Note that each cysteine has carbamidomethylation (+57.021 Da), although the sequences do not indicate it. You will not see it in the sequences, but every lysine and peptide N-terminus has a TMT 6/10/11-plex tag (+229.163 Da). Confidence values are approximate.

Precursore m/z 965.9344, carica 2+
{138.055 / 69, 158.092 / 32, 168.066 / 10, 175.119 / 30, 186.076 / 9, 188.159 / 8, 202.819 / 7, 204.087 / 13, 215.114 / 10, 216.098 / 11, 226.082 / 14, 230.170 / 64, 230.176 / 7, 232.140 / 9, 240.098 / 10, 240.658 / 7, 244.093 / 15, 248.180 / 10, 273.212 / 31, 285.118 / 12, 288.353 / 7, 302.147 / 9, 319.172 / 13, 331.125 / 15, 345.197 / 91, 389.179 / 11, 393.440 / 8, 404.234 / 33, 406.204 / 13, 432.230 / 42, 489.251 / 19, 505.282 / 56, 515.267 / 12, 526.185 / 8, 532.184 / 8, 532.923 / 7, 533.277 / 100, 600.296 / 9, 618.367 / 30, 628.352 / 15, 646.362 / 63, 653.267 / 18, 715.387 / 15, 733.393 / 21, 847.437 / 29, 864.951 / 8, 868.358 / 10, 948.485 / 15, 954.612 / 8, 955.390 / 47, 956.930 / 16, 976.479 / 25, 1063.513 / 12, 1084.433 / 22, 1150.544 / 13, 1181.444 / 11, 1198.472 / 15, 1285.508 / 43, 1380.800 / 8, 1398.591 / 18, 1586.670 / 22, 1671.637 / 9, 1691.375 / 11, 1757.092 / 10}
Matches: {"DSTISNESSQSCSSGR": 0.99}
Mods: only the fixed ones | Formula: C70[13C]4H124N23[15N]O34S | Calculated mass: 1929.8537 Da | Precursor error: +0.3 ppm | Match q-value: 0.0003
Assigned peaks:
{138.055 / 69 n/a, 158.092 / 32 y1-NH3, 168.066 / 10 n/a, 175.119 / 30 y1, 186.076 / 9 n/a, 188.159 / 8 n/a, 202.819 / 7 n/a, 204.087 / 13 n/a, 215.114 / 10 y2-NH3, 216.098 / 11 internal SQ, 226.082 / 14 internal NE-H2O, 230.170 / 64 whole tag, 230.176 / 7 n/a, 232.140 / 9 y2, 240.098 / 10 n/a, 240.658 / 7 n/a, 244.093 / 15 internal NE, 248.180 / 10 n/a, 273.212 / 31 n/a, 285.118 / 12 n/a, 288.353 / 7 n/a, 302.147 / 9 y3-NH3, 319.172 / 13 y3, 331.125 / 15 internal SNE, 345.197 / 91 b1, 389.179 / 11 y4-NH3, 393.440 / 8 n/a, 404.234 / 33 a2, 406.204 / 13 y4, 432.230 / 42 b2, 489.251 / 19 n/a, 505.282 / 56 a3, 515.267 / 12 b3-H2O, 526.185 / 8 n/a, 532.184 / 8 n/a, 532.923 / 7 n/a, 533.277 / 100 b3, 600.296 / 9 n/a, 618.367 / 30 a4, 628.352 / 15 b4-H2O, 646.362 / 63 b4, 653.267 / 18 y6, 715.387 / 15 b5-H2O, 733.393 / 21 b5, 847.437 / 29 b6, 864.951 / 8 n/a, 868.358 / 10 y8, 948.485 / 15 a7, 954.612 / 8 n/a, 955.390 / 47 y9, 956.930 / 16 parent-H2O++, 976.479 / 25 b7, 1063.513 / 12 b8, 1084.433 / 22 y10, 1150.544 / 13 b9, 1181.444 / 11 y11-NH3, 1198.472 / 15 y11, 1285.508 / 43 y12, 1380.800 / 8 n/a, 1398.591 / 18 y13, 1586.670 / 22 y15, 1671.637 / 9 n/a, 1691.375 / 11 n/a, 1757.092 / 10 n/a}

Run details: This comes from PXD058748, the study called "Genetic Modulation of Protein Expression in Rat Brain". Species sampled: Rattus norvegicus. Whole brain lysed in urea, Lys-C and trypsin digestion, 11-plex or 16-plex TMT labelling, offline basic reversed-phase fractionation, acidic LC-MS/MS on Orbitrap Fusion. Sample details: material: whole brain. Enzyme: trypsin. The instrument in this experiment was Orbitrap Fusion; ions were fragmented by HCD.